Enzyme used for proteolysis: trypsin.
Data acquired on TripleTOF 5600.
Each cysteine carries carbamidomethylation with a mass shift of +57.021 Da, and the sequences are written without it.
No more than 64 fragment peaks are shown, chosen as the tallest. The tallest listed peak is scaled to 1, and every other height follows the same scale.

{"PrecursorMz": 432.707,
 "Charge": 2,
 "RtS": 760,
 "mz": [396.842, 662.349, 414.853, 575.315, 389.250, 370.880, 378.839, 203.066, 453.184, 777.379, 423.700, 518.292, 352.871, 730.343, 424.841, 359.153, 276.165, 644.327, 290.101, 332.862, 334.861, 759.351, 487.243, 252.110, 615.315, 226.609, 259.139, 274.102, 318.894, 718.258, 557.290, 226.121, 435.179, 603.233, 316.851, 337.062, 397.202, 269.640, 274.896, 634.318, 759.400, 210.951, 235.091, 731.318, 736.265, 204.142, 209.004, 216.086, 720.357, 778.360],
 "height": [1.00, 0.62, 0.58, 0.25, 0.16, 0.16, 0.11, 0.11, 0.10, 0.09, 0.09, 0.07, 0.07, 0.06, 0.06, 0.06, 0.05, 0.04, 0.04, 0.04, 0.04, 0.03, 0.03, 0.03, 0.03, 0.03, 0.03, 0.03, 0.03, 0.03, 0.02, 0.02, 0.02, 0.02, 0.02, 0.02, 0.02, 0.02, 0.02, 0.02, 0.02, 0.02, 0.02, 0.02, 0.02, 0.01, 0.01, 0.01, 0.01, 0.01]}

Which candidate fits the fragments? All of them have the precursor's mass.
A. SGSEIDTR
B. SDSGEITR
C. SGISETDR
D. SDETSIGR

B, which is SDSGEITR. Matched b and y ions stand at 3 for A, 8 for B, 2 for C and 3 for D.

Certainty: 0.99
Fragment annotation: 276.165 = y2, 389.250 = y3, 518.292 = y4, 575.315 = y5, 662.349 = y6, 777.379 = y7, 203.066 = b2, 290.101 = b3, 259.139 = y2-NH3, 644.327 = y6-H2O, 759.351 = y7-H2O, 423.700 = parent-H2O++, 274.102 = int(SGE)